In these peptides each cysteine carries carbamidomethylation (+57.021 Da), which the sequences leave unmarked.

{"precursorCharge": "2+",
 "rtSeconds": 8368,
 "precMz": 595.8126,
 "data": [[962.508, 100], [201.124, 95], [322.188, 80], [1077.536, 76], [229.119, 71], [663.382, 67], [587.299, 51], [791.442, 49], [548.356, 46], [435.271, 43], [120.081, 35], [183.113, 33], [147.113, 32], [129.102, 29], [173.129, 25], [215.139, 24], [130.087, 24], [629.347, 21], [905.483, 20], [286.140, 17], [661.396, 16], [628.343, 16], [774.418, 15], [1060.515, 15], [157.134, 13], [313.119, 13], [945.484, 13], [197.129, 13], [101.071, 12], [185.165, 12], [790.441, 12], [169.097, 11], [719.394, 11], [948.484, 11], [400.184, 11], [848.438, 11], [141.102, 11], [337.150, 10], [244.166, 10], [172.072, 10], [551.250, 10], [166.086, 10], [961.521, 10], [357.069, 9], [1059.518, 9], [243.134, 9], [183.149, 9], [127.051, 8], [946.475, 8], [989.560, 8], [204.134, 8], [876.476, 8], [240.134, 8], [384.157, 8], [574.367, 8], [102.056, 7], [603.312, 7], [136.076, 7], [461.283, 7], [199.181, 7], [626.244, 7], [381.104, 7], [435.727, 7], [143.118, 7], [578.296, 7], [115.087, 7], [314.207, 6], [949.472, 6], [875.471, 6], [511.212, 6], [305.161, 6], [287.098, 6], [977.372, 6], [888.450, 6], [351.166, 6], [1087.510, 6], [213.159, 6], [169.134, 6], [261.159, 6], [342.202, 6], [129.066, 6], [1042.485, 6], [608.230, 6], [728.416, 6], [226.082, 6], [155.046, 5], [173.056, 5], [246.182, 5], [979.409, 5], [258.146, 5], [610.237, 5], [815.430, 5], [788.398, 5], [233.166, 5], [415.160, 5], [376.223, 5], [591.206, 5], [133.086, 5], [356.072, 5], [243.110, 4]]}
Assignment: LDGNQDLIRF
Match confidence: 99%
Modifications: none
Molecular formula: C52H83N15O17
Calculated monoisotopic mass: 1189.6091 Da
Precursor mass error: +1.3 ppm
Share of listed intensity explained: 57%
Cleavages seen: 9 of 9
From protein: Isocitrate dehydrogenase [NADP], mitochondrial (IDH2, P48735)
Measured neutral mass: 1189.611 Da
Order not fixed by the main ion series: none
Peak identities: {"166.086": "y1", "322.188": "y2", "435.271": "y3", "548.356": "y4", "663.382": "y5", "791.442": "y6", "905.483": "y7", "962.508": "y8", "1077.536": "y9", "229.119": "b2", "286.140": "b3", "400.184": "b4", "305.161": "y2-NH3", "774.418": "y6-NH3", "888.450": "y7-NH3", "945.484": "y8-NH3", "1059.518": "y9-H2O", "1060.515": "y9-NH3", "511.212": "b5-NH3", "626.244": "b6-NH3", "201.124": "a2", "258.146": "a3", "587.299": "parent-NH3^2+", "172.072": "internal GN", "173.056": "internal DG", "243.110": "internal NQ", "287.098": "internal DGN", "342.202": "internal DLI", "415.160": "internal DGNQ", "101.071": "imm(Q)", "120.081": "imm(F)"}

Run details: The sample was sourced from Homo sapiens. Experimental condition: method: Q Exactive, LC-MS/MS. Fragmentation type: HCD.